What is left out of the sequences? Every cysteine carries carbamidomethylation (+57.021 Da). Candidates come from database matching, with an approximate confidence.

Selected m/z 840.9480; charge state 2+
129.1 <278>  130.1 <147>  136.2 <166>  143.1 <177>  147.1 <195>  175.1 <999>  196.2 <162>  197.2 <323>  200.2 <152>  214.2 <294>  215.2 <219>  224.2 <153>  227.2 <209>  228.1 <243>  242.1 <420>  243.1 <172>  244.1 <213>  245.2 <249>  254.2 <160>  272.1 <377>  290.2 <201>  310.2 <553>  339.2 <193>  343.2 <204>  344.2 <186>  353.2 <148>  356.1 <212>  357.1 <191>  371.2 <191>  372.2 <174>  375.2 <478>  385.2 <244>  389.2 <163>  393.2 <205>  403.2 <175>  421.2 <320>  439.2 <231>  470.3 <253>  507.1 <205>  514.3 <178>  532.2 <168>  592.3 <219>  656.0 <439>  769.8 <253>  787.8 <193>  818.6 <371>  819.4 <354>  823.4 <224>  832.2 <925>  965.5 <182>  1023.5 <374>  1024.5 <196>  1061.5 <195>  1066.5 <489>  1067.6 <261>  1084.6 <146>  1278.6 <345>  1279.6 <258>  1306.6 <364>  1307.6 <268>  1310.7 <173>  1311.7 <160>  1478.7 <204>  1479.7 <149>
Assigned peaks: no ion series assigned
What it could be: no reliable match

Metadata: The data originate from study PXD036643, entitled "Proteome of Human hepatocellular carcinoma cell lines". The sample derives from Homo sapiens. Proteomic profiling of nine commonly used hepatocellular carcinoma cell lines, with each cell line's digest fractionated by high-pH reversed-phase chromatography into six fractions and analysed by data-dependent LC-MS/MS. The aim is a proteome overview of the cell lines and a spectral library for DIA quantification. The runs here are the six fractions of one replicate of the HCCLM3 cell line. Cells lysed in T-PER with sonication, FASP trypsin digestion, high-pH reversed-phase tip fractionation into six fractions; nanoLC C18 80-min gradient on Orbitrap Fusion Lumos, DDA with HCD and ion-trap MS2. Recorded for this sample: run type: fraction series; strain: HCCLM3; material: cultured cells; health: hepatocellular carcinoma; medium: DMEM with 10% fetal bovine serum; extract: whole-cell lysate tryptic peptides, high-pH reversed-phase fractionated; fraction: 6. The peptides come from proteins digested with trypsin. Acquired with HCD fragmentation. Low-resolution MS/MS; allow 0.5 m/z on fragment masses.